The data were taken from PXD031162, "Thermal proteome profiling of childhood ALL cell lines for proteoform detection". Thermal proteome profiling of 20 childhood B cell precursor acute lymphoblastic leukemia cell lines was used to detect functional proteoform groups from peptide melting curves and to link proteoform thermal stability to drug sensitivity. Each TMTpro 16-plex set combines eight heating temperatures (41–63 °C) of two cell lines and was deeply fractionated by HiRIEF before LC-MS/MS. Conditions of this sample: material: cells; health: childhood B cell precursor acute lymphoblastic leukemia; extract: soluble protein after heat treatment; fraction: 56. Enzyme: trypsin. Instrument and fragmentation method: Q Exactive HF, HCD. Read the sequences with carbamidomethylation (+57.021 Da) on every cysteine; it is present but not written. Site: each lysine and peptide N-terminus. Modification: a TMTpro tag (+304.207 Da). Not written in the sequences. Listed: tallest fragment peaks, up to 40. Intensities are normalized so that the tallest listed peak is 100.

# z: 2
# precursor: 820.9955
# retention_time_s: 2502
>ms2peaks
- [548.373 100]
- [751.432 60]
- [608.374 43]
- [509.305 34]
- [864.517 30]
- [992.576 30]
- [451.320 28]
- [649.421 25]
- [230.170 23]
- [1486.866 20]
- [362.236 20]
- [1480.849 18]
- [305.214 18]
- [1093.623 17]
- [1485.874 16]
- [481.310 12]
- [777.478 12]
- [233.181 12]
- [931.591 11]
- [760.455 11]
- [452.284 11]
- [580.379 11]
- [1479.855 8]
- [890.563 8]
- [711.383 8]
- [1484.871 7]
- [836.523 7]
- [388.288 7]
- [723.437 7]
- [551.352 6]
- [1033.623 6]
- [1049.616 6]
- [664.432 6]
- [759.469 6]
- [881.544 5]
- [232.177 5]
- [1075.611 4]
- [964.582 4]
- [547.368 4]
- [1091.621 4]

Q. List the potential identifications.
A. GFVE[Methyl]IQTPK
Match confidence: 0.90

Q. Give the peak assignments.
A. cleaved tag (305.214); b1+ (362.236); y1+ (451.320); a2+ (481.310); b2+ (509.305); y2+ (548.373); a3+ (580.379); b3+ (608.374); y3+ (649.421); a4+ (723.437); b4+ (751.432); y4-H2O+ (759.469); y4-NH3+ (760.455); y4+ (777.478); a5+ (836.523); b5+ (864.517); y5+ (890.563); a6+ (964.582); b6+ (992.576); y6+ (1033.623); b7-H2O+ (1075.611); b7+ (1093.623)

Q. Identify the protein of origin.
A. Aspartate--tRNA ligase, cytoplasmic (DARS1, P14868), residues 214 to 222.

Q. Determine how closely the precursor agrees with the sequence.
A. The m/z should be 820.9970 in theory, so the error is -1.8 ppm.

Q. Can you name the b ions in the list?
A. b1, b2, b3, b4, b5, b6 and b7.

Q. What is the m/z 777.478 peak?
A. For m/z 777.478, the assignment is y4+: the last 4 residues (QTPK), charge 1+.